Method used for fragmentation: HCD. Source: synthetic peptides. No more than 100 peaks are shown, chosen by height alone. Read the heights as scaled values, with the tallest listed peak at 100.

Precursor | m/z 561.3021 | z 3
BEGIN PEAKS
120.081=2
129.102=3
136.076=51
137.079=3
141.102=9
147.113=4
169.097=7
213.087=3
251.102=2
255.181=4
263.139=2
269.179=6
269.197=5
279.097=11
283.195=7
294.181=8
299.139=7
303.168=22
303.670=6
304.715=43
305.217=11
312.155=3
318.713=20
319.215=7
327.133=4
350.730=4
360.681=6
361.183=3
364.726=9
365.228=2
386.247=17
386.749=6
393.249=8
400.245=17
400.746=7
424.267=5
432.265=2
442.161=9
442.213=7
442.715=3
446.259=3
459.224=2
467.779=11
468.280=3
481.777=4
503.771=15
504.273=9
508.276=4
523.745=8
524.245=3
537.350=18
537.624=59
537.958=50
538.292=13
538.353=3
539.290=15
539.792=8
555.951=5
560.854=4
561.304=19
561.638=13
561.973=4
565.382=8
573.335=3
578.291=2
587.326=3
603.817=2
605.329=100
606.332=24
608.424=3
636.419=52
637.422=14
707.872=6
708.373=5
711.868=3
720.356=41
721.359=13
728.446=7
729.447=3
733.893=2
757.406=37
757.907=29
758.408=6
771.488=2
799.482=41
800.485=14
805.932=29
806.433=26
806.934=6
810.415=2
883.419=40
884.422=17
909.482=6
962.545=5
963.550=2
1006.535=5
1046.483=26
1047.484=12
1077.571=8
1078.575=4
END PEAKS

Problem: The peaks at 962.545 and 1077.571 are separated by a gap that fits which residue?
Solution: gap=115.026; residue=aspartate (D); residue mass=115.027

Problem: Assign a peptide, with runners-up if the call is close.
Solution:
#1 APVRIVYYDPDVFK - secure

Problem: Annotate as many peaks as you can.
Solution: 147.113 y1, 294.181 y2, 393.249 y3, 508.276 y4, 605.329 y5, 303.168 y5^2, 720.356 y6, 360.681 y6^2, 883.419 y7, 442.213 y7^2, 1046.483 y8, 523.745 y8^2, 707.872 y11^2, 757.406 y12^2, 805.932 y13^2, 537.624 y13^3, 169.097 b2, 424.267 b4, 537.350 b5, 269.179 b5^2, 636.419 b6, 318.713 b6^2, 799.482 b7, 400.245 b7^2, 962.545 b8, 481.777 b8^2, 1077.571 b9, 539.290 b9^2, 129.102 y1-H2O, 141.102 a2, 608.424 a6, 771.488 a7, 561.304 p^3, 213.087 int(DP), 251.102 int(YD-CO), 263.139 int(VY), 279.097 int(YD), 299.139 int(YY-CO), 312.155 int(PDV), 327.133 int(YY), 442.161 int(YYD), 459.224 int(PDVF), 565.382 int(PVRIV), 728.446 int(PVRIVY), 120.081 imm. F, 136.076 imm. Y, 137.079 imm. Y isotope, 303.670 y5^2 isotope, 319.215 b6^2 isotope, 361.183 y6^2 isotope, 400.746 b7^2 isotope, 442.715 y7^2 isotope, 524.245 y8^2 isotope, 537.958 y13^3 isotope, 538.292 y13^3 2nd isotope, 539.792 b9^2 isotope, 561.638 p^3 isotope, 561.973 p^3 2nd isotope, 606.332 y5 isotope, 637.422 b6 isotope, 708.373 y11^2 isotope, 721.359 y6 isotope, 729.447 int(PVRIVY) isotope, 757.907 y12^2 isotope, 758.408 y12^2 2nd isotope, 800.485 b7 isotope, 806.433 y13^2 isotope, 806.934 y13^2 2nd isotope, 884.422 y7 isotope, 963.550 b8 isotope, 1047.484 y8 isotope, 1078.575 b9 isotope